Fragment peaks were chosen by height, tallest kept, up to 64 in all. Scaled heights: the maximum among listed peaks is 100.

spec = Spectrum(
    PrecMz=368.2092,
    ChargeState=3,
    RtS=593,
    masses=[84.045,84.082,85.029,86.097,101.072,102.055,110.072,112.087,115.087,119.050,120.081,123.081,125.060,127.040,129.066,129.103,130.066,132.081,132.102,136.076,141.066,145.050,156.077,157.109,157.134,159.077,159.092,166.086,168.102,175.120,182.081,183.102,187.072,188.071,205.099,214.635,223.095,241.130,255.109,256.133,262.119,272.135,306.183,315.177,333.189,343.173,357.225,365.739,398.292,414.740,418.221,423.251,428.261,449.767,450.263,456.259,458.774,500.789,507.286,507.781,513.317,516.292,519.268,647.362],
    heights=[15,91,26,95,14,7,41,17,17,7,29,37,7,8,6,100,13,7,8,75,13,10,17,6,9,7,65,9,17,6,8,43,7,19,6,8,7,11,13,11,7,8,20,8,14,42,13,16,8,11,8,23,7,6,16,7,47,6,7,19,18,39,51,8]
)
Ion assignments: immonium L/I at 86.097; immonium K-NH3 at 84.082; immonium W at 159.092; y4 at 519.268; y7^2 at 458.774; b3 at 343.173; y8^2 at 516.292; y8-NH3^2 at 507.781; internal DRLK at 513.317; immonium R-NH3 at 112.087; y7-NH3^2 at 450.263; a3 at 315.177; y3 at 418.221; y5 at 647.362; y8-H2O^2 at 507.286; b4 at 456.259; y2 at 262.119; b2 at 187.072; a4 at 428.261; a2 at 159.077; b8^2 at 449.767; y1 at 205.099
Candidate: ADRLKTRGW - 0.99
Mods: none
Chemical formula: C48H79N17O13
Precursor mass error: +1.3 ppm
Bond coverage: 8 of 8
Protein's organism: Nitrospira moscoviensis
Observed mass: 1101.606 Da
Residues the ladder does not order: none

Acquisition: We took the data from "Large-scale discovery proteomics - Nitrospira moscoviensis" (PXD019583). The sample derives from Nitrospira moscoviensis. Recorded for this sample: strain: M-1; genome: NZ_CP011801.1; material: cells; medium: NOB mineral salts medium with nitrite; setting: membrane bioreactor, steady state; extract: membrane protein fraction (DDM solubilised). Enzyme used for proteolysis: chymotrypsin. The spectra were recorded on Q Exactive.